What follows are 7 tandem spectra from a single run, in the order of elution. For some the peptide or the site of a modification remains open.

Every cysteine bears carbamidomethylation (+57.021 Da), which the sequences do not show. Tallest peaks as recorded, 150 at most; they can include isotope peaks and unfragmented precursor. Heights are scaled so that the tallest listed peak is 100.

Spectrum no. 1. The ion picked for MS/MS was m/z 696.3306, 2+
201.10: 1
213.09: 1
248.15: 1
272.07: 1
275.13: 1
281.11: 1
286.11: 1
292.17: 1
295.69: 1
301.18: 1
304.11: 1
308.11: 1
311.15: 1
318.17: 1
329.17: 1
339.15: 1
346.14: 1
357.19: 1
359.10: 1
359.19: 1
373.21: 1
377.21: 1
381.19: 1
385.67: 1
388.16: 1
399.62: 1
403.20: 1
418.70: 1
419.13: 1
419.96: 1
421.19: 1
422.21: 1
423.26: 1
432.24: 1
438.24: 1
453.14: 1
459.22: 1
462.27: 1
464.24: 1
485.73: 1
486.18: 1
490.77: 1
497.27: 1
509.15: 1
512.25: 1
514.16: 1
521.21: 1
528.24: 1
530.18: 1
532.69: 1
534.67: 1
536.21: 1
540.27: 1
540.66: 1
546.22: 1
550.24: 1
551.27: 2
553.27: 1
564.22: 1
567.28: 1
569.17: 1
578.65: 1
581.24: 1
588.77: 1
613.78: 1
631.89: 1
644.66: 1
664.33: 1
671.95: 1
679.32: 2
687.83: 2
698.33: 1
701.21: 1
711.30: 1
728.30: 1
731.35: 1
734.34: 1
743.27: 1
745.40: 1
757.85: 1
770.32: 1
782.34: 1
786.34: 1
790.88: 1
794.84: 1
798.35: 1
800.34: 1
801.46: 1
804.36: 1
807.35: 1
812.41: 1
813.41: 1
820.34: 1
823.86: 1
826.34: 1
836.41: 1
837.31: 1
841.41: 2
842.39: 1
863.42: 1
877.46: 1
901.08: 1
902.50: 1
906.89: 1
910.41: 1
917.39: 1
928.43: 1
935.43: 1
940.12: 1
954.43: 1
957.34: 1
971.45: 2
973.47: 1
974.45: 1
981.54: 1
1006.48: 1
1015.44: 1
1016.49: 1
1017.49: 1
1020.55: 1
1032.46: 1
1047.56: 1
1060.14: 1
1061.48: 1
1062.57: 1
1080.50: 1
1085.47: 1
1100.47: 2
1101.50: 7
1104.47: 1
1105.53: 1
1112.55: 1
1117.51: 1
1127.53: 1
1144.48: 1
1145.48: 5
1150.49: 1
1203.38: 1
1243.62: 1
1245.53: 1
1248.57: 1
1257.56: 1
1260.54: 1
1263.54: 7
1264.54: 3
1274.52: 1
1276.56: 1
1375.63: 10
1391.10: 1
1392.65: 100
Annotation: 464.24 -> y4, 551.27 -> y5 +S, 971.45 -> y8 +CFL, 1100.47 -> y9 +E, 1263.54 -> y10 +Y, 292.17 -> b2 +KY, 581.24 -> b4 +EC, 728.30 -> b5 +F, 841.41 -> b6 +L, 421.19 -> b6²⁺, 928.43 -> b7 +S, 1015.44 -> b8 +S, 1144.48 -> b9 +E, 1245.53 -> b10 +T, 359.19 -> y3-H2O, 954.43 -> y8-NH3, 403.20 -> b3-H2O, 564.22 -> b4-NH3, 910.41 -> b7-H2O, 687.83 -> p-NH3²⁺, 1264.54 -> y10 13C
First choice: KYECFLSSETK (prob. 90%)
PTMs: only the fixed ones; Error: +2.0 ppm; Matched intensity: 13%; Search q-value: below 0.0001

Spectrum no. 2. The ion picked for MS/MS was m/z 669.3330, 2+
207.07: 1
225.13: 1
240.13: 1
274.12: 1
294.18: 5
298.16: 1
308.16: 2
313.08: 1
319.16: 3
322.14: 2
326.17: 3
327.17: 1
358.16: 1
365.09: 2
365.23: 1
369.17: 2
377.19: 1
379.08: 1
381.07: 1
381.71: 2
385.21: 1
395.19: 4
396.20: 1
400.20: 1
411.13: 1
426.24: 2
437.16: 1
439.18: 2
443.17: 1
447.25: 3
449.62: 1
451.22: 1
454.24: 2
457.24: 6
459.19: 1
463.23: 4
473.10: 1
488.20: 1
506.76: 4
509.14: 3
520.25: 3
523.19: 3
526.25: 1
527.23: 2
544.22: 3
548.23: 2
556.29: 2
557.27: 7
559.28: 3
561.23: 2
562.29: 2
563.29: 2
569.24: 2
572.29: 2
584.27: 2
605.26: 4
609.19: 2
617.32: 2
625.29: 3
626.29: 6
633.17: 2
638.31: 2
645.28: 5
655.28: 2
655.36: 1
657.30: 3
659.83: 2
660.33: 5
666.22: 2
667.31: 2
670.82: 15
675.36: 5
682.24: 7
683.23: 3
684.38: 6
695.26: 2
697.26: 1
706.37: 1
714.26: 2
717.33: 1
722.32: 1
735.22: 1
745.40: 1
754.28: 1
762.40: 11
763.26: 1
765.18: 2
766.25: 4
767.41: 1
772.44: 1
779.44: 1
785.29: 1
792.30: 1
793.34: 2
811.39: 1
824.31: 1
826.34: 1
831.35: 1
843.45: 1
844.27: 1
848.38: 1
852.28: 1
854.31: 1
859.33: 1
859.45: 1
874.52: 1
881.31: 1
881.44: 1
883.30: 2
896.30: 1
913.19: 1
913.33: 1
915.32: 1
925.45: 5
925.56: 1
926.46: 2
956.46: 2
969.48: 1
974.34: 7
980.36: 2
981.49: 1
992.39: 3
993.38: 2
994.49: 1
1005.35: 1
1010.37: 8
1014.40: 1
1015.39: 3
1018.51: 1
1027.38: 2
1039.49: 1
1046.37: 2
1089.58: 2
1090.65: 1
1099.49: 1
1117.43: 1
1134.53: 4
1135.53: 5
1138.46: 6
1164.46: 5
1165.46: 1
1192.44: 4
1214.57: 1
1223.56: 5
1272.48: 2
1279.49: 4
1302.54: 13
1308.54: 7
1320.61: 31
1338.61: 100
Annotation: 319.16 -> y3 +DGK, 447.25 -> y4 +K, 562.29 -> y5 +D, 675.36 -> y6 +I, 762.40 -> y7 +S, 381.71 -> y7²⁺, 925.45 -> y8 +Y, 463.23 -> y8²⁺, 506.76 -> y9²⁺ +S, 557.27 -> y10²⁺ +T, 225.13 -> b2 +(-17.03)-QI, 326.17 -> b3 +T, 1134.53 -> b10, 454.24 -> y8-H2O²⁺, 994.49 -> y9-H2O, 308.16 -> b3-H2O, 395.19 -> b4-H2O, 645.28 -> b6-H2O, 660.33 -> p-H2O²⁺, 327.17 -> b3 13C, 396.20 -> b4-H2O 13C, 926.46 -> y8 13C, 1135.53 -> b10 13C
First choice: (-17.03)-QITSYSIDKDGK (prob. 99%)
PTMs: cyclisation to pyroglutamate on the N-terminus; Error: +0.3 ppm; Matched intensity: 17%; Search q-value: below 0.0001

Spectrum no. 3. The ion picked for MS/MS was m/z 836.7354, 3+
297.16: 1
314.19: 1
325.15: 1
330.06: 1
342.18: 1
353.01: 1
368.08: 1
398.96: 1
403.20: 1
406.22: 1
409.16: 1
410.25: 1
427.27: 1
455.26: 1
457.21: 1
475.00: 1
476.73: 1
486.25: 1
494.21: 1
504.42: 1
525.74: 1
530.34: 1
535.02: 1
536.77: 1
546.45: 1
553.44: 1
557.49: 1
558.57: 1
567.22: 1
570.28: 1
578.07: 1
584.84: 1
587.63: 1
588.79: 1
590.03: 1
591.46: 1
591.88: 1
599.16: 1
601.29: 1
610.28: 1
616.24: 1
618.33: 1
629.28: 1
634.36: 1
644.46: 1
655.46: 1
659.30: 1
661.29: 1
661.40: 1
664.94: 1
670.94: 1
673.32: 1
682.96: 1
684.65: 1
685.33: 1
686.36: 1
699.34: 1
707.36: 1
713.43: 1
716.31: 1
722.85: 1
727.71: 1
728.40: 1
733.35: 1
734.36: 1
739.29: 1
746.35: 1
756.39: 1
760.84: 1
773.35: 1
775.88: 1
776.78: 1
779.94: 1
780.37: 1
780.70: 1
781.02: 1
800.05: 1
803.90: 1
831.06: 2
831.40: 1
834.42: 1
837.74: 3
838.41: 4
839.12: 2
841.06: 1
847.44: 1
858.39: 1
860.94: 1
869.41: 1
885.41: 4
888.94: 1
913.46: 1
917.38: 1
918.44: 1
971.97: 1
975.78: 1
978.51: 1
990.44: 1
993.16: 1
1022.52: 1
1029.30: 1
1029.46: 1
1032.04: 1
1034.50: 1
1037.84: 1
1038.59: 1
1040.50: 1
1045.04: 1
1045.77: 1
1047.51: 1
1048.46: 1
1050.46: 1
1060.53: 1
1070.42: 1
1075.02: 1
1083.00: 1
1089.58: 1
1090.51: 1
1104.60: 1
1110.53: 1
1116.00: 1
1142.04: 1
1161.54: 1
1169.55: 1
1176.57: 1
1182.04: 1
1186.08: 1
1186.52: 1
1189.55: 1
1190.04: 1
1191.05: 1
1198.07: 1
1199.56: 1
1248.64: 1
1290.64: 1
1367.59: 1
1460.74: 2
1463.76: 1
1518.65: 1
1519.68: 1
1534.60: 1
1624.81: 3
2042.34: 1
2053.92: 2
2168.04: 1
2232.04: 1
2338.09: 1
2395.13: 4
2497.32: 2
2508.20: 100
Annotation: 673.32 -> y5, 885.41 -> y7 +PD, 1048.46 -> y8 +Y, 1176.57 -> y9 +K, 588.79 -> y9²⁺, 2053.92 -> y16, 2338.09 -> y19 +GNI, 1169.55 -> y19²⁺, 2395.13 -> y20 +G, 1198.07 -> y20²⁺, 342.18 -> b4, 455.26 -> b5 +I, 570.28 -> b6 +D, 733.35 -> b7 +Y, 1089.58 -> b10 +IKD, 1460.74 -> b13 +ENK, 860.94 -> b15²⁺ +YP, 918.44 -> b16²⁺ +D, 1075.02 -> y17-H2O²⁺, 1189.55 -> y20-NH3²⁺, 325.15 -> b4-NH3, 536.77 -> b10-NH3²⁺, 601.29 -> b11-NH3²⁺, 803.90 -> b14-NH3²⁺, 1034.50 -> b18-H2O²⁺, 427.27 -> a5, 831.06 -> p-NH3³⁺, 2508.20 -> p, 734.36 -> b7 13C, 831.40 -> p-NH3³⁺ 13C, 1190.04 -> y20-NH3²⁺ 13C
First choice: IGGNIDYIKDENKYPDSYFEK (prob. 60%)

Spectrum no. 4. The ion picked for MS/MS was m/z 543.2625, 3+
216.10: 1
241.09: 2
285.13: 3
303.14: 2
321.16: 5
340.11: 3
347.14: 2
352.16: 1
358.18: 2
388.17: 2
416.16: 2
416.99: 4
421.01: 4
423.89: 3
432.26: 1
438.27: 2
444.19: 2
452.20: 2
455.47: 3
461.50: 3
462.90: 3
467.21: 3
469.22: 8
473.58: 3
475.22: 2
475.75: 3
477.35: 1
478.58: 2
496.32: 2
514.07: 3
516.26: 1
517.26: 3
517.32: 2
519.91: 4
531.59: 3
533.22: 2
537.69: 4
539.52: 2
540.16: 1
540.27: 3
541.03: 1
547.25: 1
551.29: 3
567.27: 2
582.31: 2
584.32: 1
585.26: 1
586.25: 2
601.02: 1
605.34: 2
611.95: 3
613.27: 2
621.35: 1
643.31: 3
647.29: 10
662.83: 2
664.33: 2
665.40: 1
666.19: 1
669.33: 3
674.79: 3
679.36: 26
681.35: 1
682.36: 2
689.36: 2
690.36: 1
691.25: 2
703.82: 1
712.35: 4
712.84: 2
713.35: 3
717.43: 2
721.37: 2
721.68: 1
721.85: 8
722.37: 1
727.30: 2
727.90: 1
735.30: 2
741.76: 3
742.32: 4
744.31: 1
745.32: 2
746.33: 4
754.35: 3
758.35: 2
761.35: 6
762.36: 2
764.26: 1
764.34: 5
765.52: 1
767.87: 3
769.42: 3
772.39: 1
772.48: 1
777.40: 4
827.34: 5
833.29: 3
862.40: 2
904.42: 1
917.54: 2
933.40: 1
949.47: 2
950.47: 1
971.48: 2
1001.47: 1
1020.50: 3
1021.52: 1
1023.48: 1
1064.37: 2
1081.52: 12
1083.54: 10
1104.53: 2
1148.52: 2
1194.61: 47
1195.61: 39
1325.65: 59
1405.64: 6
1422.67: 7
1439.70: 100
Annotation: 469.22 -> y3 +MYR, 582.31 -> y4 +I, 679.36 -> y5 +P, 475.75 -> y7²⁺ +RD, 1081.52 -> y8 +M, 1194.61 -> y9 +L, 1325.65 -> y10 +M, 1439.70 -> y11 +N, 547.25 -> b5, 475.22 -> b8²⁺ +MRD, 321.16 -> y2-NH3, 452.20 -> y3-NH3, 1422.67 -> y11-NH3, 416.16 -> b4-H2O, 216.10 -> int(TN), 1195.61 -> y9 13C
First choice: STNMLMRDPIMYR (prob. 99%)
PTMs: none; Error: -1.5 ppm; Matched intensity: 56%; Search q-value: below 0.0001

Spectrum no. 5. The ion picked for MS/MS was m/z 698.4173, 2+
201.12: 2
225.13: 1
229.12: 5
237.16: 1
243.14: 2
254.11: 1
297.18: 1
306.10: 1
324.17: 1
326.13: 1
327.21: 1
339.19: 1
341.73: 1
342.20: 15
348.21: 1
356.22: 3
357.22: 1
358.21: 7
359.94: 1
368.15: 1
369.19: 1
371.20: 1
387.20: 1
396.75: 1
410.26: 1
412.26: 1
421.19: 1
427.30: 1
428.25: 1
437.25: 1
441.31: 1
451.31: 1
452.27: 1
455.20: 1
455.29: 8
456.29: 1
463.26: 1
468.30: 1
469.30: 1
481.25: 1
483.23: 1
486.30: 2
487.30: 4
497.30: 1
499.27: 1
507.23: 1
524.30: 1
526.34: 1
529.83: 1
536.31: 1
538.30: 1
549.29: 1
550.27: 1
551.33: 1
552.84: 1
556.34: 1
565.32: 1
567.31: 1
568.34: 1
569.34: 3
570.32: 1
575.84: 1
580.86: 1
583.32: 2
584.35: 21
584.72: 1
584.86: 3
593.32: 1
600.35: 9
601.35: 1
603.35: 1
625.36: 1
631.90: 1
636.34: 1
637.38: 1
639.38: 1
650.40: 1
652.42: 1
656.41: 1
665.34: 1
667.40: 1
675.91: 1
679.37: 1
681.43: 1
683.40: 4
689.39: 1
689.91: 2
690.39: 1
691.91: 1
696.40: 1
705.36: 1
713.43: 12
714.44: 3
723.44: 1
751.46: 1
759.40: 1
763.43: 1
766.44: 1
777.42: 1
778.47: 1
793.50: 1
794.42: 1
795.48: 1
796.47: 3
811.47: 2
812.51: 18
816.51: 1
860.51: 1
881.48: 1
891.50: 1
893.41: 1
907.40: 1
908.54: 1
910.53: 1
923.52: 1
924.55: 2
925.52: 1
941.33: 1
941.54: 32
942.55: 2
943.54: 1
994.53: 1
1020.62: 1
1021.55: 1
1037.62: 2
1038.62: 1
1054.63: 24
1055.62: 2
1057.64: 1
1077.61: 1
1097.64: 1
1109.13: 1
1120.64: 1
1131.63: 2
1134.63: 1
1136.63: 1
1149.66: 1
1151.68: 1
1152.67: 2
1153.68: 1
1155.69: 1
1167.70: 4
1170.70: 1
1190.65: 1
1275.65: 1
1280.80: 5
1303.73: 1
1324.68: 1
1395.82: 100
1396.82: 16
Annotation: 358.21 -> y3 +NPK, 486.30 -> y4 +K, 600.35 -> y5 +N, 713.43 -> y6 +L, 357.22 -> y6²⁺, 812.51 -> y7 +V, 941.54 -> y8 +E, 1054.63 -> y9 +L, 1167.70 -> y10 +L, 1280.80 -> y11 +I, 229.12 -> b2 +DI, 342.20 -> b3 +L, 455.29 -> b4 +L, 683.40 -> b6 +EV, 796.47 -> b7 +L, 910.53 -> b8 +N, 1152.67 -> b10 +KN, 625.36 -> b11²⁺ +P, 583.32 -> y5-NH3, 696.40 -> y6-NH3, 795.48 -> y7-NH3, 923.52 -> y8-H2O, 1037.62 -> y9-NH3, 575.84 -> y10-NH3²⁺, 631.90 -> y11-H2O²⁺, 778.47 -> b7-H2O, 1020.62 -> b9-H2O, 1134.63 -> b10-H2O, 201.12 -> a2, 689.91 -> p-NH3²⁺, 1395.82 -> p, 456.29 -> b4 13C, 601.35 -> y5 13C, 714.44 -> y6 13C, 942.55 -> y8 13C, 1038.62 -> y9-NH3 13C, 1153.68 -> b10 13C, 1396.82 -> p 13C
First choice: DILLEVLNKNPK (prob. 99%)
PTMs: none; Error: +4.8 ppm; Matched intensity: 74%; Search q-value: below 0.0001

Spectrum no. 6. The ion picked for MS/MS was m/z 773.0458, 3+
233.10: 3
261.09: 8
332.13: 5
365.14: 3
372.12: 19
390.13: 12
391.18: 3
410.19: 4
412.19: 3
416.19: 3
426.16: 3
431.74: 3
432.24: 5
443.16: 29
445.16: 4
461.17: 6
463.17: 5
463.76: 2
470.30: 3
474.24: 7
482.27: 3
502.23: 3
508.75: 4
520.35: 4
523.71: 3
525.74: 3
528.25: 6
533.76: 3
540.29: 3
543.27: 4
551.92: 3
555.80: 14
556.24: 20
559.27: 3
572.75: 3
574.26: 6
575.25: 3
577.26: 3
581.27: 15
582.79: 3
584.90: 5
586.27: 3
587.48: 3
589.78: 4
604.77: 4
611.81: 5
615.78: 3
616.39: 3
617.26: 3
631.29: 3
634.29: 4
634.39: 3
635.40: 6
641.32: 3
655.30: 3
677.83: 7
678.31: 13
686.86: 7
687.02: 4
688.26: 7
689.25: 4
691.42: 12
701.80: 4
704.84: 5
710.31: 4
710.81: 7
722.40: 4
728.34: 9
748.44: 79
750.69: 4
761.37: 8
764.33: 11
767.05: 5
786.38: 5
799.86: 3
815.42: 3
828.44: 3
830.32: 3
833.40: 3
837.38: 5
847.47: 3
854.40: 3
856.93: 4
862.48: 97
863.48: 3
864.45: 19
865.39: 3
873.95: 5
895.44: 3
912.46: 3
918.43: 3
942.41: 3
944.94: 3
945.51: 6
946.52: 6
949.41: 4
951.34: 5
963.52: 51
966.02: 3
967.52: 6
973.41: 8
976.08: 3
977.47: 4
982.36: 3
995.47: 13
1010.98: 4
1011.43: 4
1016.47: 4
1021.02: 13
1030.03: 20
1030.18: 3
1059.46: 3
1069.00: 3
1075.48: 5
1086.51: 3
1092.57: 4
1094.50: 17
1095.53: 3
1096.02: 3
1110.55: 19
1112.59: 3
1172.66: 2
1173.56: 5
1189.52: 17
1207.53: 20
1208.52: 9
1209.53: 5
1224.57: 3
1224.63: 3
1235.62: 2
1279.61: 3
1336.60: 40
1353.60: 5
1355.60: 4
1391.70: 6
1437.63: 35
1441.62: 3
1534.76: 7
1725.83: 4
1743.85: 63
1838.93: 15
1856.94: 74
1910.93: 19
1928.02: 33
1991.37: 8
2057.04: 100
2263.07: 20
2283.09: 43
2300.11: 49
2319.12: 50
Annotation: 520.35 -> y4, 634.39 -> y5 +N, 691.42 -> y6 +G, 748.44 -> y7 +G, 862.48 -> y8 +N, 431.74 -> y8²⁺, 963.52 -> y9 +T, 482.27 -> y9²⁺, 555.80 -> y10²⁺ +F, 1224.63 -> y11 +N, 1743.85 -> y15, 1856.94 -> y16 +I, 1928.02 -> y17 +A, 2057.04 -> y18 +E, 261.09 -> b2 +EM, 390.13 -> b3 +E, 461.17 -> b4 +A, 574.26 -> b5 +I, 1207.53 -> b10, 728.34 -> b12²⁺ +FT, 945.51 -> y9-H2O, 1092.57 -> y10-H2O, 677.83 -> y12-NH3²⁺, 1725.83 -> y15-H2O, 1838.93 -> y16-H2O, 1910.93 -> y17-NH3, 372.12 -> b3-H2O, 443.16 -> b4-H2O, 556.24 -> b5-H2O, 1075.48 -> b9-H2O, 1189.52 -> b10-H2O, 1336.60 -> b11-H2O, 1437.63 -> b12-H2O, 233.10 -> a2, 767.05 -> p-H2O³⁺, 863.48 -> y8 13C, 1208.52 -> b10 13C, 1209.53 -> b10 13C2
First choice: EMEAIDKEFNFTNGGNFIIK (prob. 99%)
PTMs: none; Error: +2.6 ppm; Matched intensity: 55%; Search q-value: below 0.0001

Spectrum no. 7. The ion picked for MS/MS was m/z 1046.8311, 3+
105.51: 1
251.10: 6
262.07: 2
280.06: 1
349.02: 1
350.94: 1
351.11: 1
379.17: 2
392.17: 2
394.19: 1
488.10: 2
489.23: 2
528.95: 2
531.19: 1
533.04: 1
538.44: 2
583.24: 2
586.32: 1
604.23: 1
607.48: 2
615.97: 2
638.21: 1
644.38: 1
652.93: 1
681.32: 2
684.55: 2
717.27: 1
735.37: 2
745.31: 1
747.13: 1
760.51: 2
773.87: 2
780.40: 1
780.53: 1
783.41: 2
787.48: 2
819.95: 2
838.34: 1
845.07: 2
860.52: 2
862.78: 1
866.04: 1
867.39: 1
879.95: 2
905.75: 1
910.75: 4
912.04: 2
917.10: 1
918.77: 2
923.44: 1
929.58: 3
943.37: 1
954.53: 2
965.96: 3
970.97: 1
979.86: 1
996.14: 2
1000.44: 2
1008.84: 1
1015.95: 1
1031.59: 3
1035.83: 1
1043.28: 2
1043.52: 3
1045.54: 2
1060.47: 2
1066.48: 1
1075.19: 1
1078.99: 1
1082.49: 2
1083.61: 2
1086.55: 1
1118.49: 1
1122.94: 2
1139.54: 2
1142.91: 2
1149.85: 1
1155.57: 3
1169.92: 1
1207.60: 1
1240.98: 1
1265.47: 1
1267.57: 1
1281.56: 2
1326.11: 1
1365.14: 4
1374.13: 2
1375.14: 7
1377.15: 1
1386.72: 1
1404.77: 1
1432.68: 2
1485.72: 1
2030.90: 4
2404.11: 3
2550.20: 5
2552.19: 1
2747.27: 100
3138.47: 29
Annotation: 783.41 -> y6, 965.96 -> y18²⁺, 2404.11 -> y22, 2747.27 -> y25 +PVF, 1374.13 -> y25²⁺, 489.23 -> b4, 735.37 -> b6 +VF, 1267.57 -> y23-NH3²⁺, 1365.14 -> y25-H2O²⁺, 251.10 -> a2, 3138.47 -> p
First choice: DYIPVFENETNDAGSADFVTGLLQEHEK (prob. 60%)

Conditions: The sample analysed here came from Flavobacterium johnsoniae. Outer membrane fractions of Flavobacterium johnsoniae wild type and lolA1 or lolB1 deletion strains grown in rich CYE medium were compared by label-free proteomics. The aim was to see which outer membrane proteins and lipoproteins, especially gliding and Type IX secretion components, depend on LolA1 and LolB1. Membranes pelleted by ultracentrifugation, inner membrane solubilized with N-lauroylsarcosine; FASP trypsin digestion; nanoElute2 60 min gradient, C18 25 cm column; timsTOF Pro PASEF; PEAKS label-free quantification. Proteins were digested with trypsin. Measurements were performed with timsTOF Pro as the instrument.